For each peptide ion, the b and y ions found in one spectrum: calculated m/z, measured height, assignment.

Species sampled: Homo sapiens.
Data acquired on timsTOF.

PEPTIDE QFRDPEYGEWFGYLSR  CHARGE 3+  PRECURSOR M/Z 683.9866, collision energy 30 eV
m/z: 262.151 height: 306 annotation: y2
m/z: 375.235 height: 473 annotation: y3
m/z: 464.737 height: 516 annotation: y7++
m/z: 468.714 height: 747 annotation: b7++
m/z: 497.225 height: 1000 annotation: b8++
m/z: 529.259 height: 532 annotation: y8++
m/z: 538.298 height: 188 annotation: y4
m/z: 547.262 height: 430 annotation: b4
m/z: 561.746 height: 747 annotation: b9++
m/z: 595.320 height: 957 annotation: y5
m/z: 654.786 height: 484 annotation: b10++
m/z: 728.320 height: 629 annotation: b11++
m/z: 742.388 height: 280 annotation: y6
m/z: 756.831 height: 296 annotation: b12++
m/z: 773.358 height: 371 annotation: b6
m/z: 887.913 height: 511 annotation: y14++
m/z: 928.468 height: 280 annotation: y7
m/z: 936.421 height: 339 annotation: b7
m/z: 938.420 height: 194 annotation: b15++
m/z: 993.442 height: 371 annotation: b8
m/z: 1057.510 height: 172 annotation: y8
m/z: 1114.532 height: 323 annotation: y9
m/z: 1122.485 height: 586 annotation: b9
m/z: 1308.564 height: 274 annotation: b10
m/z: 1512.654 height: 269 annotation: b12

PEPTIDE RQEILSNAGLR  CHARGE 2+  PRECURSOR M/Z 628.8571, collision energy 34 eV
m/z: 414.210 height: 938 annotation: b3
m/z: 416.262 height: 510 annotation: y4
m/z: 527.294 height: 1000 annotation: b4
m/z: 530.305 height: 542 annotation: y5
m/z: 617.337 height: 302 annotation: y6
m/z: 727.410 height: 740 annotation: b6
m/z: 841.453 height: 896 annotation: b7
m/z: 843.505 height: 365 annotation: y8
m/z: 912.490 height: 667 annotation: b8
m/z: 969.511 height: 594 annotation: b9
m/z: 972.547 height: 396 annotation: y9
m/z: 1082.595 height: 531 annotation: b10
m/z: 1100.606 height: 604 annotation: y10

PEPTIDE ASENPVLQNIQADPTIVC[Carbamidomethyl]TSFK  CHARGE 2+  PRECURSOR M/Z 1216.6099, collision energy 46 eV
m/z: 381.213 height: 612 annotation: y3
m/z: 402.162 height: 725 annotation: b4
m/z: 482.261 height: 551 annotation: y4
m/z: 598.283 height: 510 annotation: b6
m/z: 642.292 height: 786 annotation: y5
m/z: 711.367 height: 367 annotation: b7
m/z: 741.360 height: 541 annotation: y6
m/z: 839.426 height: 469 annotation: b8
m/z: 854.444 height: 337 annotation: y7
m/z: 953.469 height: 592 annotation: b9
m/z: 955.492 height: 326 annotation: y8
m/z: 1052.545 height: 827 annotation: y9
m/z: 1066.553 height: 663 annotation: b10
m/z: 1167.571 height: 1000 annotation: y10
m/z: 1194.611 height: 469 annotation: b11
m/z: 1265.648 height: 663 annotation: b12
m/z: 1366.667 height: 806 annotation: y12
m/z: 1380.675 height: 459 annotation: b13
m/z: 1479.751 height: 531 annotation: y13
m/z: 1578.776 height: 377 annotation: b15
m/z: 1593.794 height: 306 annotation: y14
m/z: 1691.860 height: 408 annotation: b16

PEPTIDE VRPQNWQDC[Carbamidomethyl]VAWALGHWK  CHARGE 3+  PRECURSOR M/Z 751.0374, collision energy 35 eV
m/z: 256.177 height: 241 annotation: b2
m/z: 320.682 height: 473 annotation: y5++
m/z: 333.192 height: 181 annotation: y2
m/z: 391.209 height: 313 annotation: b6++
m/z: 449.240 height: 711 annotation: y7++
m/z: 455.238 height: 392 annotation: b7++
m/z: 470.251 height: 311 annotation: y3
m/z: 481.288 height: 130 annotation: b4
m/z: 484.759 height: 208 annotation: y8++
m/z: 512.752 height: 465 annotation: b8++
m/z: 527.273 height: 322 annotation: y4
m/z: 534.293 height: 162 annotation: y9++
m/z: 592.767 height: 251 annotation: b9++
m/z: 595.331 height: 503 annotation: b5
m/z: 614.308 height: 357 annotation: y10++
m/z: 640.357 height: 200 annotation: y5
m/z: 642.301 height: 549 annotation: b10++
m/z: 671.822 height: 203 annotation: y11++
m/z: 677.820 height: 541 annotation: b11++
m/z: 711.394 height: 703 annotation: y6
m/z: 735.851 height: 192 annotation: y12++
m/z: 770.859 height: 232 annotation: b12++
m/z: 781.410 height: 408 annotation: b6
m/z: 806.378 height: 270 annotation: b13++
m/z: 862.920 height: 165 annotation: b14++
m/z: 897.473 height: 281 annotation: y7
m/z: 909.469 height: 238 annotation: b7
m/z: 949.941 height: 341 annotation: y15++
m/z: 959.960 height: 219 annotation: b16++
m/z: 968.510 height: 1000 annotation: y8
m/z: 998.468 height: 359 annotation: y16++
m/z: 1024.496 height: 260 annotation: b8
m/z: 1053.000 height: 281 annotation: b17++
m/z: 1067.578 height: 168 annotation: y9
m/z: 1076.518 height: 132 annotation: y17++
m/z: 1184.527 height: 168 annotation: b9
m/z: 1227.609 height: 176 annotation: y10
m/z: 1283.595 height: 170 annotation: b10
m/z: 1342.636 height: 187 annotation: y11
m/z: 1354.632 height: 178 annotation: b11
m/z: 1470.695 height: 97 annotation: y12

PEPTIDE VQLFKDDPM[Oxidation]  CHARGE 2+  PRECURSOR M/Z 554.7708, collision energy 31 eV
m/z: 228.134 height: 629 annotation: b2
m/z: 263.106 height: 1000 annotation: y2
m/z: 341.218 height: 531 annotation: b3
m/z: 378.133 height: 234 annotation: y3
m/z: 493.160 height: 137 annotation: y4
m/z: 621.255 height: 316 annotation: y5
m/z: 731.409 height: 375 annotation: b6
m/z: 768.323 height: 727 annotation: y6
m/z: 846.436 height: 328 annotation: b7
m/z: 881.407 height: 625 annotation: y7
m/z: 1009.466 height: 117 annotation: y8